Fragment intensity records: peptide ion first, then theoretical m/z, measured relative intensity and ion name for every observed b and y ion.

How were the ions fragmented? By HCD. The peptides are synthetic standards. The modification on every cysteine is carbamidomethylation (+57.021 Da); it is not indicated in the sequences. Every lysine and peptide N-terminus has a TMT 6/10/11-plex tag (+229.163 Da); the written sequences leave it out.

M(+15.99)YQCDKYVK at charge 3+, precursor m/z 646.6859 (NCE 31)
(376.276 140) = y1
(377.206 80) = b1
(475.344 70) = y2
(498.336 1000) = y4 2+
(540.269 20) = b2
(555.850 40) = y5 2+
(635.865 70) = y6 2+
(638.407 60) = y3
(650.825 40) = b6 2+
(668.328 20) = b3
(699.894 80) = y7 2+
(732.357 40) = b7 2+
(781.426 200) = y8 2+
(943.385 160) = b5

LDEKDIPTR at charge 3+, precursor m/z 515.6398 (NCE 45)
(175.119 770) = y1
(276.167 50) = y2
(343.254 120) = b1
(373.219 330) = y3
(458.281 360) = b2
(472.794 100) = b4 2+
(479.798 20) = y6 2+
(486.303 820) = y4
(530.308 1000) = b5 2+
(544.319 60) = y7 2+
(586.850 50) = b6 2+
(587.324 100) = b3
(601.330 50) = y5
(601.833 30) = y8 2+
(685.900 30) = b8 2+
(1059.609 10) = b5

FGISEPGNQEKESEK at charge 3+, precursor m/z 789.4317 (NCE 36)
(376.276 240) = y1
(377.239 210) = b1
(434.260 240) = b2
(505.318 70) = y2
(539.829 210) = y5 2+
(547.344 260) = b3
(592.350 230) = y3
(604.350 80) = y6 2+
(634.376 190) = b4
(668.380 90) = y7 2+
(721.393 170) = y4
(725.401 80) = y8 2+
(753.912 40) = y9 2+
(763.419 560) = b5
(802.438 1000) = y10 2+
(823.451 90) = b11 2+
(860.472 30) = b6
(866.960 60) = y11 2+
(887.972 110) = b12 2+
(910.476 250) = y12 2+
(917.493 70) = b7
(931.488 40) = b13 2+
(967.018 60) = y13 2+
(995.528 260) = y14 2+
(996.010 290) = b14 2+
(1031.536 60) = b8
(1078.651 80) = y5
(1159.594 50) = b9
(1207.693 60) = y6
(1288.637 80) = b10
(1335.752 20) = y7
(1506.816 20) = y9
(1603.869 100) = y10
(1819.944 20) = y12

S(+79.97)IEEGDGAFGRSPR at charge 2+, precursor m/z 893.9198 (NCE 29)
(175.119 80) = y1
(272.172 220) = y2
(359.204 110) = y3
(397.169 70) = b1
(424.230 100) = y8 2+
(510.253 40) = b2
(572.326 40) = y5
(574.776 60) = y11 2+
(639.295 90) = b3
(695.839 80) = y13 2+
(719.395 30) = y6
(768.338 50) = b4
(847.453 1000) = y8
(940.386 160) = b6
(1019.502 110) = y10
(1390.671 40) = y13

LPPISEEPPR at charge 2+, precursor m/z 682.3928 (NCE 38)
(175.119 230) = y1
(272.172 50) = y2
(343.254 890) = b1
(369.224 1000) = y3
(440.307 60) = b2
(462.743 90) = y8 2+
(498.267 140) = y4
(511.269 210) = y9 2+
(627.310 20) = y5
(650.444 40) = b4
(714.342 130) = y6
(737.476 20) = b5
(827.426 50) = y7
(866.518 40) = b6
(924.479 130) = y8
(995.561 60) = b7
(1021.531 530) = y9

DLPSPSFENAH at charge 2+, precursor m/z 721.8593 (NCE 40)
(156.077 1000) = y1
(227.114 170) = y2
(341.157 50) = y3
(345.197 600) = b1
(458.281 380) = b2
(470.199 10) = y4
(555.334 70) = b3
(642.366 240) = b4
(801.353 10) = y7
(826.451 90) = b6
(973.519 20) = b7
(1102.562 20) = b8
(1216.605 20) = b9

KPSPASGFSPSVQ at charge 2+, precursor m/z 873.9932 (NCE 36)
(147.076 260) = y1
(246.145 190) = y2
(333.177 30) = y3
(430.230 310) = y4
(513.821 180) = b6 2+
(517.262 60) = y5
(542.332 510) = b7 2+
(587.428 960) = b1
(615.866 690) = b8 2+
(659.382 1000) = b9 2+
(684.481 20) = b2
(707.908 50) = b10 2+
(751.424 410) = b11 2+
(771.513 140) = b3
(800.959 30) = b12 2+
(939.603 70) = b5
(976.473 20) = y10
(1026.635 80) = b6
(1083.656 110) = b7
(1230.725 180) = b8
(1317.757 170) = b9